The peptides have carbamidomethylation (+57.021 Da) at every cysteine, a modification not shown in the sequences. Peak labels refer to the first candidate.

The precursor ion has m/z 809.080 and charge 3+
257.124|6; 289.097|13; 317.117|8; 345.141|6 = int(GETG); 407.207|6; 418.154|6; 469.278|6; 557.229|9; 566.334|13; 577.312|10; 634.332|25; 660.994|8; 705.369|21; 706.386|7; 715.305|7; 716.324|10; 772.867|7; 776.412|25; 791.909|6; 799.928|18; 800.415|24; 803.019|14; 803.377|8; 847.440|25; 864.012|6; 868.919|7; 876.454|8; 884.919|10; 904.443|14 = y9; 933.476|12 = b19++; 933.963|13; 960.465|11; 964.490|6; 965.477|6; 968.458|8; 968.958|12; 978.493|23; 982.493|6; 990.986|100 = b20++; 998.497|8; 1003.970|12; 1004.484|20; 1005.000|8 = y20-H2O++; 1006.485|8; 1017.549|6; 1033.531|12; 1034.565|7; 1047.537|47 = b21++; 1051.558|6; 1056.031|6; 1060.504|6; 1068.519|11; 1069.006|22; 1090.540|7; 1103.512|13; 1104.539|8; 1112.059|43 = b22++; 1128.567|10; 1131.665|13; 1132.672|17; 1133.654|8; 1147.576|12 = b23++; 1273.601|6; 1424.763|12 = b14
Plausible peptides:
- IVGETGGKDFIVAHPSAADDLEAL, probability 0.70
Neutral mass: 2424.218 Da

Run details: The sample analysed here came from Myxococcus xanthus DK 1622. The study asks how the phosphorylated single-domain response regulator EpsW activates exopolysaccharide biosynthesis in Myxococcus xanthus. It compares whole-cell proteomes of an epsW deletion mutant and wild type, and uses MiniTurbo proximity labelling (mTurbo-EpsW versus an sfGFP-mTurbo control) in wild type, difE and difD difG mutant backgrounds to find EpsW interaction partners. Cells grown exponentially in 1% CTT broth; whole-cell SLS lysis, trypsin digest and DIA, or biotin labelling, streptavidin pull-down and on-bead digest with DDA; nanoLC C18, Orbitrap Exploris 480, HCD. Recorded for this sample: strain: DK1622 background; material: cells. The peptides result from digestion with trypsin. These are HCD spectra acquired on Orbitrap Exploris 480.